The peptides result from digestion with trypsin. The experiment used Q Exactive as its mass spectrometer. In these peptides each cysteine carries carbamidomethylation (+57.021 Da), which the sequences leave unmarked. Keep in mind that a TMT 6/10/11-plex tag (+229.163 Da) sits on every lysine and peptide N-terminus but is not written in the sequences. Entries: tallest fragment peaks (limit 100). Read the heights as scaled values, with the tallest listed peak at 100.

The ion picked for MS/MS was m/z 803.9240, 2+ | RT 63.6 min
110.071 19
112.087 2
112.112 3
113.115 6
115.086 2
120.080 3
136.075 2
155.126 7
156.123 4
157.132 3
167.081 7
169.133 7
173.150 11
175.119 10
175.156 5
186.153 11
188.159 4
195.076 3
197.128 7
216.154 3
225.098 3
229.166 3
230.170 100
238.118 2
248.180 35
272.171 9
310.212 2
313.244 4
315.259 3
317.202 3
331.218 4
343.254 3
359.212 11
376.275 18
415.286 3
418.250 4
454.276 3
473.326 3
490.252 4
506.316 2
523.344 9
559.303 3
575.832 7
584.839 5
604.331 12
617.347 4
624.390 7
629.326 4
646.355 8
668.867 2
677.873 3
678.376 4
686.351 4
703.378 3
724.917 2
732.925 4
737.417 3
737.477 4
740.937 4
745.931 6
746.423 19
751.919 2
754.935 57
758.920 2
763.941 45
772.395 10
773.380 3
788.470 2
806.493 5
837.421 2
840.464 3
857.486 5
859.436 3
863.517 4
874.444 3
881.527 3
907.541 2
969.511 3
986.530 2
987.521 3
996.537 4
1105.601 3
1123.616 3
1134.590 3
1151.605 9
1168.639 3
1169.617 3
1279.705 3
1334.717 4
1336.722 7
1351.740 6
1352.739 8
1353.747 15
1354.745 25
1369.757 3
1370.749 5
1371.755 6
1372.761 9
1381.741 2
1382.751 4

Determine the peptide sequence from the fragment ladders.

The precursor sits at m/z 803.9240 with charge 2+, so the neutral mass is 1605.833 Da.

y series (read from the C-terminus; start 19.018, water plus a proton):
y1 376.275: +357.257 = K(+229.16)
y2 523.344: +147.069 = F
y3 624.390: +101.046 = T
y4 737.477: +113.087 = L/I
From the final y ion to the full peptide (MH+): 869.36 = residues not identified by this step

The b ladder begins at 1.007 (a proton) and is read from the N-terminus:
b1 359.212: +358.205 = E with the terminal +229.16
b2 490.252: +131.040 = M
b3 646.355: +156.103 = R
b4 703.378: +57.023 = G

Between the cleavages of b 703.378 and y 737.477, by the precursor mass: 166.99 = S(+79.97)

This spectrum was matched to EMRGS(ph)ITFK, which has a computed mass of 1605.836 Da. Caveat: nothing in these steps tells L from I.

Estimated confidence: 99%
Peak labels: 112.087 -> immonium R-17; 120.080 -> immonium F; 230.170 -> whole tag; 331.218 -> a1; 359.212 -> b1; 376.275 -> y1; 490.252 -> b2; 506.316 -> y2-17; 523.344 -> y2; 559.303 -> y7^2; 575.832 -> y8-98^2; 624.390 -> y3; 629.326 -> b3-17; 646.355 -> b3; 686.351 -> b4-17; 703.378 -> b4; 737.477 -> y4; 754.935 -> prec-98^2; 772.395 -> b5-98; 806.493 -> y5-98; 863.517 -> y6-98; 986.530 -> b7-98